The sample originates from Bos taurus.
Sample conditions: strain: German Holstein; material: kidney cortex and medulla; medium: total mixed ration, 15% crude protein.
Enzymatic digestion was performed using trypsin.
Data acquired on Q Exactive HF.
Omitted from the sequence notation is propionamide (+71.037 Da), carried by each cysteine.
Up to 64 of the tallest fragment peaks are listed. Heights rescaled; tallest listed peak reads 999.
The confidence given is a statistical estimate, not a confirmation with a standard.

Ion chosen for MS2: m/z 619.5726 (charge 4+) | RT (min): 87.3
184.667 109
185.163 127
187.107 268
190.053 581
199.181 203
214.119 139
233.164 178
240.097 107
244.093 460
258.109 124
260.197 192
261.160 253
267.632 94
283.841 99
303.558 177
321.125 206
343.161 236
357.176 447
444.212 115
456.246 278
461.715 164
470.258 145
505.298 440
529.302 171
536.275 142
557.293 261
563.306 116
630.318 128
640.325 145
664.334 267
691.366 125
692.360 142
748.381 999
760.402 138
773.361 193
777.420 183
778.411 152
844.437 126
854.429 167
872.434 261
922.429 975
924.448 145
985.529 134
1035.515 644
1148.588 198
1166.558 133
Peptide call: SVEQLTDVLVNEILCGADGTSIK - 0.99
Calculated monoisotopic mass: 2474.2574 Da; Precursor error: +1.6 ppm; Share of listed intensity explained: 69%; Bond coverage: 13 of 22; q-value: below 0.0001; Protein: N-acetyltaurine hydrolase (PTER, A6QLJ8); Position in protein: 141-163; Precursor neutral mass: 2474.261 Da; Order not shown by the fragments: S1-V2, E3-Q4, T6-D7, V10-E12, A17-D18, G19-S21, I22-K23
Assignments: 187.107 b2+; 214.119 int(VN); 240.097 int(EQ-H2O); 244.093 int(NE); 258.109 int(EQ); 260.197 y2+; 343.161 int(VNE); 357.176 int(VEQ); 444.212 b4+; 456.246 int(LVNE); 461.715 y9++; 470.258 int(VEQL); 505.298 y5+; 529.302 a5+; 557.293 b5+; 630.318 y12-H2O++; 640.325 b6-H2O+; 691.366 y7+; 748.381 y8+; 773.361 b7+; 844.437 a8+; 854.429 b8-H2O+; 872.434 b8+; 922.429 y9+; 985.529 b9+; 1035.515 y10+; 1148.588 y11+